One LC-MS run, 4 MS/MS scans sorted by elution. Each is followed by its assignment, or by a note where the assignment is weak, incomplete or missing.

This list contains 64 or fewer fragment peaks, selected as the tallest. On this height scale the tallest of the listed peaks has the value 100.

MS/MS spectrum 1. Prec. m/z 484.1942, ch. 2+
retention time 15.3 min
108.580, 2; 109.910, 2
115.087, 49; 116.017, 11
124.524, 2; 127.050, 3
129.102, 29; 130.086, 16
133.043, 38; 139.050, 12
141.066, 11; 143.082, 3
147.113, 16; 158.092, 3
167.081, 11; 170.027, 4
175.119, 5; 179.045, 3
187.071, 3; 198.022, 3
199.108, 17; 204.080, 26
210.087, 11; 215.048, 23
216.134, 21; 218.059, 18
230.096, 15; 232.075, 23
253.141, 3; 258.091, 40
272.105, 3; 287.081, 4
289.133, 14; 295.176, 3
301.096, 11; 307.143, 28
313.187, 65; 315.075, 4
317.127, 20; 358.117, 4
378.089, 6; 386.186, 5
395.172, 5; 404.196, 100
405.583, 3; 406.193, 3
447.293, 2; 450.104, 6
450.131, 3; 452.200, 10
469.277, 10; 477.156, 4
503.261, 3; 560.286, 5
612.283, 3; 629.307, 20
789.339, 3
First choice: no peptide assigned

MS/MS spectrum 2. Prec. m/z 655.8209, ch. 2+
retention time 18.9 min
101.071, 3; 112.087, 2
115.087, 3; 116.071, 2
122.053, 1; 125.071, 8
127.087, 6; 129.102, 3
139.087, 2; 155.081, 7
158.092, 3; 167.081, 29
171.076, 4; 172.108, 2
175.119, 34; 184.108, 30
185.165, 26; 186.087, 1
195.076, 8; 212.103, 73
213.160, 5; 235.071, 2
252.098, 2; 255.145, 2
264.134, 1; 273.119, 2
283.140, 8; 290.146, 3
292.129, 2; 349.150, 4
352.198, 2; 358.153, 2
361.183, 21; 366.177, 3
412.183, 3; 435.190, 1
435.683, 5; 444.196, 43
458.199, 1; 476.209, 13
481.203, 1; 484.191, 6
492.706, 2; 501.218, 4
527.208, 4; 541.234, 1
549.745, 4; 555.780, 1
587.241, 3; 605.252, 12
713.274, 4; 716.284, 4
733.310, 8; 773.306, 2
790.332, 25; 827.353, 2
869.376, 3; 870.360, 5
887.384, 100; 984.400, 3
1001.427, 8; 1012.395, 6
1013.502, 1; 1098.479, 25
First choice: LVPNPGQEDADR - almost certain, 99%
Backbone bonds with an ion: 10 of 11
Labelled peaks:
Q immonium 101.071
R-NH3 immonium 112.087
int. PG-CO 127.087
int. PG 155.081
y1-NH3 158.092
y1 175.119
int. PN-CO 184.108
a2 185.165
int. GQ 186.087
int. PN 212.103
b2 213.160
y2-NH3 273.119
int. PGQ 283.140
y2 290.146
y6-H2O^2 358.153
y3 361.183
int. PNPG 366.177
int. PGQE 412.183
y8-H2O^2 435.190
y8-NH3^2 435.683
y8^2 444.196
y4-H2O 458.199
y4 476.209
y9-NH3^2 492.706
y9^2 501.218
int. PGQED 527.208
y10-NH3^2 541.234
y10^2 549.745
y5-H2O 587.241
y5 605.252
y6-NH3 716.284
y6 733.310
y7-NH3 773.306
y7 790.332
y8-H2O 869.376
y8-NH3 870.360
y8 887.384
y9-NH3 984.400
y9 1001.427
y10 1098.479

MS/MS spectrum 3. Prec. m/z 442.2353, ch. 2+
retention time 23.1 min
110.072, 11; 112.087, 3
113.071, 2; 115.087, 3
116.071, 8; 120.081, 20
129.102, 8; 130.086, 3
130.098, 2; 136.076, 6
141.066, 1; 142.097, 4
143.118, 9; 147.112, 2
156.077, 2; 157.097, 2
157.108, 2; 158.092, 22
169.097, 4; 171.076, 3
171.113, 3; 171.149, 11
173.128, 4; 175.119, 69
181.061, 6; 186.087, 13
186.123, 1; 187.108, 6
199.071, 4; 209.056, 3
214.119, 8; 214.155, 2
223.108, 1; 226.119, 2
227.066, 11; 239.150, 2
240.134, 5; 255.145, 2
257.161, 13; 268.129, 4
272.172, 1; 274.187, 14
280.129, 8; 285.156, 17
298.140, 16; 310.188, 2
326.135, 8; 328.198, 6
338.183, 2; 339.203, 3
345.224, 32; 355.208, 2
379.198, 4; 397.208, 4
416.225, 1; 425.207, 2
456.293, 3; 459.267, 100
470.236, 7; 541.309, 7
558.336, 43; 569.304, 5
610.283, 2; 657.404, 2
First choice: [-17.0265]-QDVVNAVR - almost certain, 99%
Backbone bonds with an ion: 6 of 7
Labelled peaks:
R-NH3 immonium 112.087
int. AV-CO 143.118
y1-H2O 157.108
y1-NH3 158.092
int. AV 171.113
y1 175.119
int. NA 186.087
int. VN-CO 186.123
a2 199.071
b2-H2O 209.056
int. VN 214.119
b2 227.066
y2-NH3 257.161
y2 274.187
int. VNA 285.156
a3 298.140
b3 326.135
y3-NH3 328.198
y3 345.224
a4 397.208
b4 425.207
y4 459.267
y5-NH3 541.309
y5 558.336
b6 610.283
y6 657.404

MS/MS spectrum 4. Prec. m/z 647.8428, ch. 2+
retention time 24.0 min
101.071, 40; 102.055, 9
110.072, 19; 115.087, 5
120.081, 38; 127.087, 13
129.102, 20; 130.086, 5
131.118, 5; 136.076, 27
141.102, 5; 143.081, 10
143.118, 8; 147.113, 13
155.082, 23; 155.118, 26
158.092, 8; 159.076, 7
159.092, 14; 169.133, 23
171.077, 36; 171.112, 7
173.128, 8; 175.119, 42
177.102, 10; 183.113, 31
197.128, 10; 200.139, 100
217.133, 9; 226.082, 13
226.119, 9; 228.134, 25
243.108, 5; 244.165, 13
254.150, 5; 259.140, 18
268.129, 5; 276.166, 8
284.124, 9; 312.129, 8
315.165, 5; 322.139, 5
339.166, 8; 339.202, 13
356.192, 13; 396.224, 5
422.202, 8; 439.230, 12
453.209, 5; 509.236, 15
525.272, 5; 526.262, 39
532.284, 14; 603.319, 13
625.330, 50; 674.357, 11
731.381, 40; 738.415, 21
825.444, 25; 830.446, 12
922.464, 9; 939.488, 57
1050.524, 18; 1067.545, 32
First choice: NLQNSIVSYTR - almost certain, 99%
Backbone bonds with an ion: 9 of 10
Labelled peaks:
Q immonium 101.071
Y immonium 136.076
y1-NH3 158.092
y1 175.119
a2 200.139
b2 228.134
int. QN 243.108
y2-NH3 259.140
y2 276.166
int. NSI 315.165
b3-NH3 339.166
b3 356.192
y3-NH3 422.202
y3 439.230
b4-NH3 453.209
y4-NH3 509.236
y9-H2O^2 525.272
y4 526.262
y5 625.330
y6 738.415
y7 825.444
y8-NH3 922.464
y8 939.488
y9-NH3 1050.524
y9 1067.545

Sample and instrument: organism=Homo sapiens. Conditions of this sample: material: normal palmar fascia explant tissue; clinical group: normal (carpal tunnel surgery control). The peptides come from proteins digested with trypsin. Tandem mass spectra were obtained on Q Exactive.